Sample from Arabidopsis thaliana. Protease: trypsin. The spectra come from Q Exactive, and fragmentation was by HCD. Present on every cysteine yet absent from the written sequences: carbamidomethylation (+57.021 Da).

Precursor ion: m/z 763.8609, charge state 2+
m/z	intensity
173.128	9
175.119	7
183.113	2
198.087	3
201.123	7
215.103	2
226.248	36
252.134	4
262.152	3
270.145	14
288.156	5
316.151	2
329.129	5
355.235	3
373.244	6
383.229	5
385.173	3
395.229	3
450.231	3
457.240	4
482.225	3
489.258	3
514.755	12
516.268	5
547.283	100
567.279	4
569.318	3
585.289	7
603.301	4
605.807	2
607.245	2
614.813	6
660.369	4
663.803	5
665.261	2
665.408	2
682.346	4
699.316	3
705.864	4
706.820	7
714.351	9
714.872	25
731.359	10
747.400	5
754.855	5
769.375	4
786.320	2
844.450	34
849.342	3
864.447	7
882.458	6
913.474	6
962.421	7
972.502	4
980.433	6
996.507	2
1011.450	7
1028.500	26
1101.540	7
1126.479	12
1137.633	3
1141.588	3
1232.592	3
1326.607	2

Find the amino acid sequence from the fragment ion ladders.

The neutral mass is 1525.707 Da for the 2+ precursor at m/z 763.8609.

The y-ion series, read from the C-terminus, with a start of 19.018 (water plus a proton):
y1 175.119: +156.101 = R
y2 262.152: +87.033 = S
y4 450.231: +188.079 = a gap (could be G + M, or S + T, in either order)
y5 547.283: +97.052 = P
y6 660.369: +113.086 = L/I
y7 747.400: +87.031 = S
y8 844.450: +97.050 = P
y9 1011.450: +167.000 = S(+79.97)
y10 1126.479: +115.029 = D
y12 1326.607: +200.128 = a gap (could be L/I + S, or T + V, in either order)
Remainder from the last y ion to MH+: 200.11 = a gap (could be L/I + S, or T + V, in either order)

Here is the b series, read from the N-terminus and starting from a proton (1.007):
b2 201.123: +200.116 = a gap (could be L/I + S, or T + V, in either order)
b3 288.156: +87.033 = S
b5 516.268: +228.112 = a gap (could be D + L/I, or E + V, or M + P, in either order)
b 980.433: +464.165 = residues left unassigned

Between the cleavages of b 288.156 and y 1126.479, by the precursor mass: 113.09 = L/I

So far the sequence reads [200.116]SLDS[+79.9663]PSLP[188.079]SR, with masses in place of the unread parts. Read L as L or I.

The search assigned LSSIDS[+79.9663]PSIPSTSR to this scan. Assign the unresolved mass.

200.116 = LS (calculated 200.116)
188.079 = ST (calculated 188.080)
Calculated mass 1525.703 Da; observed 1525.707 Da.

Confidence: 99%
Labelled peaks: 173.128 -> a2+, 175.119 -> y1+, 183.113 -> b2-H2O+, 201.123 -> b2+, 262.152 -> y2+, 270.145 -> b3-H2O+, 288.156 -> b3+, 316.151 -> int(SID), 383.229 -> b4-H2O+, 395.229 -> int(PSIP), 450.231 -> y4+, 457.240 -> y9-H3PO4++, 514.755 -> y10-H3PO4++, 516.268 -> b5+, 547.283 -> y5+, 585.289 -> b6-H3PO4+, 614.813 -> y12-H3PO4++, 660.369 -> y6+, 663.803 -> y12++, 665.261 -> b6-H2O+, 682.346 -> b7-H3PO4+, 714.872 -> p-H3PO4++, 747.400 -> y7+, 754.855 -> p-H2O++, 769.375 -> b8-H3PO4+, 844.450 -> y8+, 849.342 -> b8-H2O+, 882.458 -> b9-H3PO4+, 913.474 -> y9-H3PO4+, 962.421 -> b9-H2O+, 980.433 -> b9+, 1011.450 -> y9+, 1028.500 -> y10-H3PO4+, 1126.479 -> y10+, 1141.588 -> y11-H3PO4+, 1326.607 -> y12+